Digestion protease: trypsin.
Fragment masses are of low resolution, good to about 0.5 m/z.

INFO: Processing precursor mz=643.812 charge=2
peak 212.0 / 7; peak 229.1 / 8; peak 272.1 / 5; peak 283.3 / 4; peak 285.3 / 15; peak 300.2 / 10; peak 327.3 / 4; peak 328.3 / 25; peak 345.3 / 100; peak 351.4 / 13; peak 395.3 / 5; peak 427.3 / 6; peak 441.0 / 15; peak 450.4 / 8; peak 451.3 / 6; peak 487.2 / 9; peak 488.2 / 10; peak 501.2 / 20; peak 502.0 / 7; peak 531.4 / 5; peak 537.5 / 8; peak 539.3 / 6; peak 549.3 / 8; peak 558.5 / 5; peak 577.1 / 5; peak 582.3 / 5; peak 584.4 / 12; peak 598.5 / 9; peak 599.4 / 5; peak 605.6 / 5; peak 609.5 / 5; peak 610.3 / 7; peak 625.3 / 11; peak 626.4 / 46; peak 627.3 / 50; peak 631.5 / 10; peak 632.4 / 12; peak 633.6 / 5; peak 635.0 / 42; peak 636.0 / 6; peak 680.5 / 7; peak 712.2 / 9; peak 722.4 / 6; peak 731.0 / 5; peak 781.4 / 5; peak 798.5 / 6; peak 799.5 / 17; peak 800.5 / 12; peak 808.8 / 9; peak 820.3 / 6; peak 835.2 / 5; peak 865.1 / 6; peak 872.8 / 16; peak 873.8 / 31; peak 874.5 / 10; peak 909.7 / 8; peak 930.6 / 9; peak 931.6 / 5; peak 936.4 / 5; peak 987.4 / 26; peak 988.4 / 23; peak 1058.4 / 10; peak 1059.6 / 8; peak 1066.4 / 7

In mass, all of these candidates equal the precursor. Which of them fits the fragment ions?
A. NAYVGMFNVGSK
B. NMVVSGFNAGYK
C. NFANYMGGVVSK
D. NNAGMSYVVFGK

The peptide is NNAGMSYVVFGK (D).

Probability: 99%
Peak annotations: 212.0 b2-NH3 | 229.1 b2 | 272.1 a3 | 283.3 b3-NH3 | 300.2 b3 | 351.4 y3 | 450.4 y4 | 488.2 b5 | 531.4 y5-H2O | 549.3 y5 | 635.0 precursor-H2O 2+ | 712.2 y6 | 781.4 y7-H2O | 799.5 y7 | 820.3 b8-NH3 | 930.6 y8 | 931.6 y8 M+1 | 936.4 b9 | 987.4 y9 | 1058.4 y10 | 1059.6 y10 M+1 | 1066.4 b10-NH3